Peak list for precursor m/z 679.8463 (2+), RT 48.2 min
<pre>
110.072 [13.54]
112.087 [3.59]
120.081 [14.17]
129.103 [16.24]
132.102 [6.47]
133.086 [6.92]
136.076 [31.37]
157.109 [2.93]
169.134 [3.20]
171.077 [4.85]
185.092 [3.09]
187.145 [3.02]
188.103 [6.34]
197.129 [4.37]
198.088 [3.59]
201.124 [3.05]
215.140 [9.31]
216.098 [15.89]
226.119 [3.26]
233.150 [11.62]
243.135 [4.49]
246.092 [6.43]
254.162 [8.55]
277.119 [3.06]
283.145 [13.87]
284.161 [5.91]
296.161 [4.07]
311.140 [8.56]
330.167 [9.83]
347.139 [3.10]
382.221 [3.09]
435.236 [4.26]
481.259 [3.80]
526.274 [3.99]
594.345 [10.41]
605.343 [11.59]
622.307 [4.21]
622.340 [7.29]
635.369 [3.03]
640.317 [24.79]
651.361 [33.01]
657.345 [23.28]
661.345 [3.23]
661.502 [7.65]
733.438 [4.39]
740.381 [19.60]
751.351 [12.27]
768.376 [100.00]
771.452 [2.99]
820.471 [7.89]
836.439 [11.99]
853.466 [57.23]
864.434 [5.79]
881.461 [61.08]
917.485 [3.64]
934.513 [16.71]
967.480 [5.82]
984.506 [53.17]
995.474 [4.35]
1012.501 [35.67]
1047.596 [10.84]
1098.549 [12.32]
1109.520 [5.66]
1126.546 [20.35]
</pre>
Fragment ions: 132.102 -> y1; 233.150 -> y2; 254.162 -> b2; 382.221 -> b3; 526.274 -> b5; 640.317 -> b6; 768.376 -> b7; 881.461 -> b8; 1012.501 -> b9; 1126.546 -> b10; 215.140 -> y2-H2O; 330.167 -> y3-NH3; 622.307 -> b6-H2O; 751.351 -> b7-NH3; 864.434 -> b8-NH3; 995.474 -> b9-NH3; 1109.520 -> b10-NH3; 740.381 -> a7; 853.466 -> a8; 984.506 -> a9; 1098.549 -> a10; 347.139 -> int MNT; 112.087 -> immonium R-NH3
Proposed peptide: RPQGSNQLMNTL (prob. 99%)
Chemical formula: C55H95N19O19S | Theoretical neutral mass: 1357.6772 Da | Mass error: +0.6 ppm | Intensity explained: 57% | Cleavages seen: 9 of 11 | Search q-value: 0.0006 | Protein match: ELL-associated factor 1 (EAF1, Q96JC9) | Neutral mass: 1357.678 Da

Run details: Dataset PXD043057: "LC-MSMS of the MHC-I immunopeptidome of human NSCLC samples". Material from Homo sapiens was analysed. Recorded for this sample: material: lung tumor tissue; clinical group: non-small cell lung carcinoma; extract: MHC class I immunoprecipitation (W6/32), eluted peptides. The workflow contained no protease digestion step. Instrument | orbitrap.